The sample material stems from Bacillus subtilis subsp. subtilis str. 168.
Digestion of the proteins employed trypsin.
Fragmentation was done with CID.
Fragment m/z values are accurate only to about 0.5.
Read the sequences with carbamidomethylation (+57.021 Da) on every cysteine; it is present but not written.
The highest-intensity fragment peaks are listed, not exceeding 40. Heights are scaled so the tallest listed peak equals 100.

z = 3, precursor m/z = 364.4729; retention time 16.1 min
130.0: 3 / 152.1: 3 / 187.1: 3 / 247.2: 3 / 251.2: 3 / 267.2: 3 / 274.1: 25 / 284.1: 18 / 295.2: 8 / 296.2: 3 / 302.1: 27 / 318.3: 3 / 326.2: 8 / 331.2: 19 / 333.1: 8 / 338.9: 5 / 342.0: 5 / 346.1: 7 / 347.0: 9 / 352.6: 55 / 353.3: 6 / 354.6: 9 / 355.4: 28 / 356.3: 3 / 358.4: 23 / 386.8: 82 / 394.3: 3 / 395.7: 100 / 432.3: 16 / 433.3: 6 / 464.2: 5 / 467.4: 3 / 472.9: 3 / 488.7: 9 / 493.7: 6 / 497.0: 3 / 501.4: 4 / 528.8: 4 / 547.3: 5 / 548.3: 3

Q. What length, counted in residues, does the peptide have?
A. Number of residues: 8.

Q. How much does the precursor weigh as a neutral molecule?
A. Take the m/z, subtract 1.00728, multiply what remains by 3, and you get 1090.397 Da.

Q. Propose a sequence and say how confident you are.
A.
1. DWECHCGK (0.99)

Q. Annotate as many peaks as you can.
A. y6²⁺ 395.7, y6-H2O²⁺ 386.8, b2 302.1, a2 274.1, y5²⁺ 331.2, b2-H2O 284.1, y7²⁺ 488.7, y7³⁺ 326.2, y4 501.4, y4²⁺ 251.2

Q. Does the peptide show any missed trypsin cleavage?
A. Zero.

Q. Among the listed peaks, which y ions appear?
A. y4, y5, y6 and y7.

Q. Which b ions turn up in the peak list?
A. b2.